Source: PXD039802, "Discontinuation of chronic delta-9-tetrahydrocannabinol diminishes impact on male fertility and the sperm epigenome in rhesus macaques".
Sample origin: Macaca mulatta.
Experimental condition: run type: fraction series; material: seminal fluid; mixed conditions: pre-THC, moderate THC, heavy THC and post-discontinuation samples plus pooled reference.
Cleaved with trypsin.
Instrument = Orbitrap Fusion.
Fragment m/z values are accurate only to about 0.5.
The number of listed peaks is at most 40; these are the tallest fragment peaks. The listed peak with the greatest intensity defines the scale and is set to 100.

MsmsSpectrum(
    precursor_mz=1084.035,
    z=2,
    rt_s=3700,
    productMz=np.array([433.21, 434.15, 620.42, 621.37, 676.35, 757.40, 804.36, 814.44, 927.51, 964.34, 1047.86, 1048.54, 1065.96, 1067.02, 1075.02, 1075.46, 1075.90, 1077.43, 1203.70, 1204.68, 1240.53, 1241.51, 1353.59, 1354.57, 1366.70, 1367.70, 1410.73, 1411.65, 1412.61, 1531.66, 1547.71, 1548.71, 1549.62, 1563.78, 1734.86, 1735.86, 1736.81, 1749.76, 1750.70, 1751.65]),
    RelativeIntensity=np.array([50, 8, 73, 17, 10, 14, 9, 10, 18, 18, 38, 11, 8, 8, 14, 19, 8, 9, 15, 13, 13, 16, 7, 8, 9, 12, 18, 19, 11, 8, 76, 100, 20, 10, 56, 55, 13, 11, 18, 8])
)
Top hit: [TMTpro]-LSDHGLYLC[Carbamidomethyl]QAGDGSNR (0.99)
Mods: a TMTpro tag on the N-terminus and carbamidomethylation on C9; Chemical formula: C84[13C]7H144N26[15N]2O31S; Calculated monoisotopic mass: 2166.0449 Da; Intensity explained: 62%; Bonds covered: 10 of 16; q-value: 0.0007; Protein match: Polymeric immunoglobulin receptor (PIGR, F6WY82); Taxon: Macaca mulatta; Observed mass: 2166.055 Da
Marked peaks: 433.21 y(4), 676.35 y(7), 804.36 y(8), 964.34 y(9), 1077.43 y(10), 1240.53 y(11), 1353.59 y(12), 1410.73 y(13), 1547.71 y(14), 1749.76 y(16), 620.42 b(3), 757.40 b(4), 814.44 b(5), 927.51 b(6), 1203.70 b(8), 1734.86 b(13), 1075.02 prec-H2O²⁺, 434.15 y(4) iso1, 621.37 b(3) iso1, 1204.68 b(8) iso1, 1411.65 y(13) iso1, 1735.86 b(13) iso1